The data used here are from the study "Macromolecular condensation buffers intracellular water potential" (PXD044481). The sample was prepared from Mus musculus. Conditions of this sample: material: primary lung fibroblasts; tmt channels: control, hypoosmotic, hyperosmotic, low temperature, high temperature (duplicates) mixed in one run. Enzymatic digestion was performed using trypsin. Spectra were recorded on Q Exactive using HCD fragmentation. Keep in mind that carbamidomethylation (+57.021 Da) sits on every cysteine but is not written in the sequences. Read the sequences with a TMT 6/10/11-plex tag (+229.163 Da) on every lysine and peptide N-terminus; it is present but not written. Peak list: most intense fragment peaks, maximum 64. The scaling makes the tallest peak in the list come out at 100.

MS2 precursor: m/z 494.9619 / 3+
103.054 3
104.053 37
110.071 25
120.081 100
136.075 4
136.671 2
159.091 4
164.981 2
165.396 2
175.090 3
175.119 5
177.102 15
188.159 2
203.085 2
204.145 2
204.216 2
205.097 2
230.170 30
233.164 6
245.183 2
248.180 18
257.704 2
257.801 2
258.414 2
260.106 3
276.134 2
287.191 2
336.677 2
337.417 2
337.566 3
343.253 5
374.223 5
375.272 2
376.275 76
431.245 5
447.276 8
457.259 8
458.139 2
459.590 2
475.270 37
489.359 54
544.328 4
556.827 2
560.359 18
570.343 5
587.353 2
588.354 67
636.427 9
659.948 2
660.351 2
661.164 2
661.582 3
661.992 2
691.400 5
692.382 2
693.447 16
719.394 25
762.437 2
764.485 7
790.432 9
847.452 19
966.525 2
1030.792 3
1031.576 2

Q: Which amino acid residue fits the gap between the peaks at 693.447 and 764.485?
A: The peaks are 71.038 apart, matching alanine (A) with residue mass 71.037.

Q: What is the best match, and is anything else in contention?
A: GSTLMAGFLK
Posterior probability: 99%

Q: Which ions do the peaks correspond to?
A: {"120.081": "immonium F", "376.275": "y1", "588.354": "b4", "489.359": "y2", "475.270": "b3", "104.053": "immonium M", "230.170": "whole tag", "719.394": "b5", "847.452": "b7", "560.359": "a4", "693.447": "y4", "177.102": "int. GF-CO", "790.432": "b6", "636.427": "y3", "447.276": "a3", "457.259": "b3-H2O", "764.485": "y5", "374.223": "b2", "570.343": "b4-H2O", "691.400": "a5", "260.106": "int. MAG", "175.090": "int. MA-CO", "205.097": "int. GF", "287.191": "b1", "276.134": "int. AGF", "245.183": "y2++", "762.437": "a6", "203.085": "int. MA"}

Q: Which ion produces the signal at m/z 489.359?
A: Peak at m/z 489.359, assigned y2: the last 2 residues (LK), charge 1+.